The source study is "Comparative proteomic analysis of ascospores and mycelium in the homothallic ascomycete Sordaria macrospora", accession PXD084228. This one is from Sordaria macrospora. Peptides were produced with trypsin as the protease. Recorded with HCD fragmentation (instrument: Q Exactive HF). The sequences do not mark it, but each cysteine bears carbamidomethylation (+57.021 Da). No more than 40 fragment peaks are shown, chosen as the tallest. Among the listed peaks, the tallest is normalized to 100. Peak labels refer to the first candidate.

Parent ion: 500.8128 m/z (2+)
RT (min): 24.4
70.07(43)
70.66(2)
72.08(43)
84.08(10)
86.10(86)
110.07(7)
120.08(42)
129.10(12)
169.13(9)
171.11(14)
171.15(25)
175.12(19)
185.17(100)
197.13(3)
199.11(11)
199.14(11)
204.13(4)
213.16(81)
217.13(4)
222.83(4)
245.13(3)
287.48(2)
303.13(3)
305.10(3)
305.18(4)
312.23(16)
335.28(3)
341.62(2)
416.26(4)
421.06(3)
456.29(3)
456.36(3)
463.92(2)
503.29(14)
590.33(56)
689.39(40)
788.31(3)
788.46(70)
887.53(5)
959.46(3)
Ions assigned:
- 175.12: y1
- 416.26: y4
- 503.29: y5
- 590.33: y6
- 689.39: y7
- 788.46: y8
- 887.53: y9
- 213.16: b2
- 312.23: b3
- 185.17: a2
- 171.15: VV-CO internal
- 199.14: VV internal
- 303.13: SSGA internal
- 72.08: immonium V
- 86.10: immonium L/I
Proposed sequence: IVVVSSGAIR
Estimated confidence: confident
Close rivals: n/a
Formula: C44H81N13O13
Mass error: +3.4 ppm
Backbone bonds with an ion: 7 of 9
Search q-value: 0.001
Source protein: Uncharacterized protein (SMACR_03255, A0A8S9A0D6)
Location: 161-170
Species: Sordaria macrospora
Neutral mass: 999.611 Da
Residues whose order the peaks leave open: G7-I9